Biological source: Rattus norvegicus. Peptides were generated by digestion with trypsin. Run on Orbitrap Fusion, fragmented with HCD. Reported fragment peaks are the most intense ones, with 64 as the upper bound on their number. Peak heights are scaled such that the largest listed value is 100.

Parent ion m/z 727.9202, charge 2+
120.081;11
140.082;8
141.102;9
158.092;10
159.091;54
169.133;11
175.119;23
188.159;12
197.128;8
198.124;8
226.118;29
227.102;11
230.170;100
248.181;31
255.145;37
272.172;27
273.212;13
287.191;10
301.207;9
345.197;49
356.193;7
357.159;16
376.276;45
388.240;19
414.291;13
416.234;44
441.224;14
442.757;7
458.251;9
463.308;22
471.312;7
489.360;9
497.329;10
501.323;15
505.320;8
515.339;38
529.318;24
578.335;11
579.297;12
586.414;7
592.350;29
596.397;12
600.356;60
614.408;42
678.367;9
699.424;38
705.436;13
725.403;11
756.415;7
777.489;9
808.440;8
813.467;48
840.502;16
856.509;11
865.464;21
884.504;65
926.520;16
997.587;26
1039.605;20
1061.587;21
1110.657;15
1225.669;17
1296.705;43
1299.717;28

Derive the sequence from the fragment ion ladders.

The uncharged mass of the precursor at m/z 727.9202 (2+) is 1453.826 Da.

Reading from the C-terminal end, the y series starts at water plus a proton (19.018):
y1 175.119: +156.101 = R
y2 272.172: +97.053 = P
y3 458.251: +186.079 = W
y 756.415: +298.164 = residues left unassigned
y 926.520: +170.105 = perhaps A + V, or G + L/I (order unknown)
y 1039.605: +113.085 = L/I
How far from the last y ion to MH+? 415.23 = perhaps W, or A + D, or E + G, after taking off the terminal +229.16 (order unknown)

The b series is read from the N-terminus and starts from a proton (1.007):
b1 287.191: +286.184 = G with the terminal +229.16
b2 416.234: +129.043 = E
b3 529.318: +113.084 = L/I
b4 600.356: +71.038 = A
b5 699.424: +99.068 = V
b6 813.467: +114.043 = N
b7 884.504: +71.037 = A
b8 997.587: +113.083 = L/I
Step from the last b ion to MH+ less water: 439.24 = residues left unassigned

The peptide matched here is (tmt)-GEIAVNALWPR; its mass is calculated as 1453.824 Da. Telling L from I takes more than these masses.

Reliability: 99%
Fragment annotation:
y1-NH3 158.092
imm. W 159.091
y1 175.119
whole tag 230.170
y2-NH3 255.145
y2 272.172
b1 287.191
internal AVNA 356.193
a2 388.240
b2 416.234
y3-NH3 441.224
y3 458.251
a3 501.323
b3 529.318
b4 600.356
b5 699.424
y6 756.415
b6 813.467
a7 856.509
b7 884.504
y8 926.520
b8 997.587
y9 1039.605
Likely also present: (tmt)-ALTVPELTQQM(ox)FDSK(tmt)/3 at m/z 728.07, with y1 376.276, b2 414.291, y2 463.308, b3 515.339, y3 578.335, b4 614.408, y4 725.403, b6 840.502